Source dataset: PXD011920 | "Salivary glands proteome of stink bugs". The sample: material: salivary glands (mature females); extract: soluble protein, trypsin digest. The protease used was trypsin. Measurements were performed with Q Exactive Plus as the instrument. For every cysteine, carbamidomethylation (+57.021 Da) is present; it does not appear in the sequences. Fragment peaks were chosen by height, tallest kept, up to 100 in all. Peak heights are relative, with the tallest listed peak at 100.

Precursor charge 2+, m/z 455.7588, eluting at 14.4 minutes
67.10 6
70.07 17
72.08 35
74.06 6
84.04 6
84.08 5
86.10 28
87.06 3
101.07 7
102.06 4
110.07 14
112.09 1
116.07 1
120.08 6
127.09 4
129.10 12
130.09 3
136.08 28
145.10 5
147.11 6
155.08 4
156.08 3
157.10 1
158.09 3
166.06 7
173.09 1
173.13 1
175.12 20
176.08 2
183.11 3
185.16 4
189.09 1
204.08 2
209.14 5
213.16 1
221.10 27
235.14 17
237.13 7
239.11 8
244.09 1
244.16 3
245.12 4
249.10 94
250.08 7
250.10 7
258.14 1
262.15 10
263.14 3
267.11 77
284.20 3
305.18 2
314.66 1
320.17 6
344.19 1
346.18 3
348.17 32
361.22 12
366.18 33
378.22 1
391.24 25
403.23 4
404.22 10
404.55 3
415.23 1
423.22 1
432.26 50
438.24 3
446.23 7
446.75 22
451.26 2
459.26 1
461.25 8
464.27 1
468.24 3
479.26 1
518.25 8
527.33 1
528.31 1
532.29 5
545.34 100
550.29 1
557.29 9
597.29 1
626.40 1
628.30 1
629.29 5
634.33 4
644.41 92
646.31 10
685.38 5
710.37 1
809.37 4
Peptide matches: {"EHVLAVSR": "very strong"}
Mods: none | Calculated monoisotopic mass: 909.5032 Da | Error: -0.2 ppm | Order not fixed by the main ion series: none
Fragment matches: 72.08 is immonium V, 84.04 is immonium E-H2O, 86.10 is immonium L/I, 102.06 is a1, 110.07 is immonium H, 112.09 is immonium R-NH3, 158.09 is y1-NH3, 175.12 is y1, 185.16 is internal VL-CO, 209.14 is internal HV-CO, 213.16 is internal VL, 237.13 is internal HV, 239.11 is a2, 245.12 is y2-NH3, 249.10 is b2-H2O, 258.14 is internal AVS, 262.15 is y2, 267.11 is b2, 284.20 is internal VLA, 344.19 is y3-NH3, 348.17 is b3-H2O, 361.22 is y3, 366.18 is b3, 391.24 is y7 2+, 415.23 is y4-NH3, 432.26 is y4, 446.75 is parent-H2O 2+, 451.26 is a4, 461.25 is b4-H2O, 479.26 is b4, 527.33 is y5-H2O, 528.31 is y5-NH3, 532.29 is b5-H2O, 545.34 is y5, 550.29 is b5, 626.40 is y6-H2O, 644.41 is y6